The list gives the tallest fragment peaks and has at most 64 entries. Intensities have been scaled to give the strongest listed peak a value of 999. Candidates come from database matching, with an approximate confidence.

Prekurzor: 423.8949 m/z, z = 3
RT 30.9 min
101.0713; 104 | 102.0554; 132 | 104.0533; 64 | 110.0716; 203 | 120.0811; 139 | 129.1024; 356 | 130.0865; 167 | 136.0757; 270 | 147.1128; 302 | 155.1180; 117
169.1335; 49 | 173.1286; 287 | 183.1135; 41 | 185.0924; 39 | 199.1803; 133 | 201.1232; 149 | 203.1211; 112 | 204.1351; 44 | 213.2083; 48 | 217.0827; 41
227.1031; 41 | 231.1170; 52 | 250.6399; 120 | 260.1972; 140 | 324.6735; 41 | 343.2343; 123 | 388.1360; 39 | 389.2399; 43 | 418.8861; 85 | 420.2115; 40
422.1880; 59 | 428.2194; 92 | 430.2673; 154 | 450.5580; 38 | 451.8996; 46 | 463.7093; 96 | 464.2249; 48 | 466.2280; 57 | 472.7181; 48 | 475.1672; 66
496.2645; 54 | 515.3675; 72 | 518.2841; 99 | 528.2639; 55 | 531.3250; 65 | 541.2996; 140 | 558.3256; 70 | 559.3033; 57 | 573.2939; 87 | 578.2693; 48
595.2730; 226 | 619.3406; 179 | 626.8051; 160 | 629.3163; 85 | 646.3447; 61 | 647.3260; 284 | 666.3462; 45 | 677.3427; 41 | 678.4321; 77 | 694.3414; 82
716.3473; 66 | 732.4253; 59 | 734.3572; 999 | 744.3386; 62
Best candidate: EEKPEVQSPVK
Certainty: 0.90
Modified residues: none | Precursor error: +1.3 ppm | Share of listed intensity explained: 27% | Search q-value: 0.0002 | Protein match: (E3-independent) E2 ubiquitin-conjugating enzyme UBE2O (Ube2o, Q6ZPJ3) | Protein positions: 886-896 | Protein's organism: Mus musculus | Residues whose order the peaks leave open: E1-V6, P9-V10
Marked peaks:
101.0713 → Q immonium
102.0554 → a1
129.1024 → y1-H2O
130.0865 → y1-NH3
147.1128 → y1
185.0924 → b3-H2O++
343.2343 → y3
430.2673 → y4
464.2249 → b8++
466.2280 → b4-H2O
541.2996 → y5-NH3
558.3256 → y5
595.2730 → b5-H2O
694.3414 → b6-H2O

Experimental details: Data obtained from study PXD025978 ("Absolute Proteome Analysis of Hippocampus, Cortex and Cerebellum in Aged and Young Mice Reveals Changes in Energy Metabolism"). The biological material was derived from Mus musculus. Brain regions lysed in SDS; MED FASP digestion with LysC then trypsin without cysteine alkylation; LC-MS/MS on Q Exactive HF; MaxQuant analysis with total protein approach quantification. Recorded for this sample: strain: C57BL/10J; extract: SDS lysate, MED FASP LysC and trypsin digest. Peptides were produced with trypsin as the protease. The mass spectrometer used was Q Exactive HF, with HCD as the fragmentation method.